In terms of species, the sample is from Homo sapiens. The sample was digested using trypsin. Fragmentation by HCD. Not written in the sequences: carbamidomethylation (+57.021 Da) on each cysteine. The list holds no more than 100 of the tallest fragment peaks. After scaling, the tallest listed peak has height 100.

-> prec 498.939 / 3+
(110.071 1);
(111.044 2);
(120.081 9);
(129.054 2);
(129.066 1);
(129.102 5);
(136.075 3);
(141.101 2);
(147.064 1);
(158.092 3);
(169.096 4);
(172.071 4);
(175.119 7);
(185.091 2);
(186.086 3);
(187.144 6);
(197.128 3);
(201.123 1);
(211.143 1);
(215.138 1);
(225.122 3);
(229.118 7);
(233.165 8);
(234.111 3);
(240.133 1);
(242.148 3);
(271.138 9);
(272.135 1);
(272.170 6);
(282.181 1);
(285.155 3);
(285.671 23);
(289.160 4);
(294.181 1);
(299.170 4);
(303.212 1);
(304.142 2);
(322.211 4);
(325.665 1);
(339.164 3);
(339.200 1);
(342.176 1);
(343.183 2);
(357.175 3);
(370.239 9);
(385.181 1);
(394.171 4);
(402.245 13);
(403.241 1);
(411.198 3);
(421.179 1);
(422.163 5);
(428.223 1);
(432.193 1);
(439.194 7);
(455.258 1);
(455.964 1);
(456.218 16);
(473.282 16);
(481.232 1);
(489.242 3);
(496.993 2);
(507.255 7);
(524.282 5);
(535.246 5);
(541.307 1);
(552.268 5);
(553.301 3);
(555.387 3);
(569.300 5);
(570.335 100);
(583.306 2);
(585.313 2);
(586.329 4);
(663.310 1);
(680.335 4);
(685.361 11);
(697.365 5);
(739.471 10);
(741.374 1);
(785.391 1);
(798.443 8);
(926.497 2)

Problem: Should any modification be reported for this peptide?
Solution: None.

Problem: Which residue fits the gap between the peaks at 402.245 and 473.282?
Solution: Peak-to-peak difference 71.037; matches alanine (A), residue mass 71.037.

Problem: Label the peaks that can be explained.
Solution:
ion	m/z
y1	175.119
y2	289.160
y3	402.245
y4	473.282
y5	570.335
y5++	285.671
y6	685.361
y6++	343.183
y7	798.443
y8	926.497
b2	172.071
b3	271.138
b4	385.181
b5	456.218
b6	569.300
b7	697.365
y1-NH3	158.092
y2-NH3	272.135
y5-NH3	553.301
b5-NH3	439.194
b6-NH3	552.268
b7-NH3	680.335
a5	428.223
a6	541.307
int(PA-CO)	141.101
int(PA)	169.096
int(NA)	186.086
int(LD-CO)	201.123
int(LD)	229.118
int(LQ)	242.148
int(PAL)	282.181
int(VNA)	285.155
int(NAL)	299.170
int(GVNA)	342.176
int(QLD)	357.175

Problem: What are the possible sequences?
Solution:
#1 NGVNALQLDPALNR	0.99

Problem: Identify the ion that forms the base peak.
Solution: m/z 570.335 is y5: the last 5 residues (PALNR), charge 1+.

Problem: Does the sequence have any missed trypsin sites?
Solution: No.